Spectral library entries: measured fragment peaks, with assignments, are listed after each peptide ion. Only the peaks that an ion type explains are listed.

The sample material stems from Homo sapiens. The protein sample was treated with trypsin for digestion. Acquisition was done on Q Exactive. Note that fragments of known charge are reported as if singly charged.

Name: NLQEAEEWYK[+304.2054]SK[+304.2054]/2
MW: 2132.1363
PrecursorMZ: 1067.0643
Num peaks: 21
101.072 43 imm. Q
136.076 26 imm. Y
200.139 73 a2
228.135 36 b2
305.210 93 intact tag
329.144 26 QEA internal
356.194 63 b3
451.315 118 y1
485.237 41 b4
538.346 133 y2
889.494 40 y9++
953.517 55 y10++
970.645 43 y3
1133.711 62 y4
1319.788 77 y5
1448.839 43 y6
1577.860 30 y7
1595.795 24 b10
1648.899 82 y8
1888.998 66 y10-NH3
2133.143 999 prec
Conf.: confident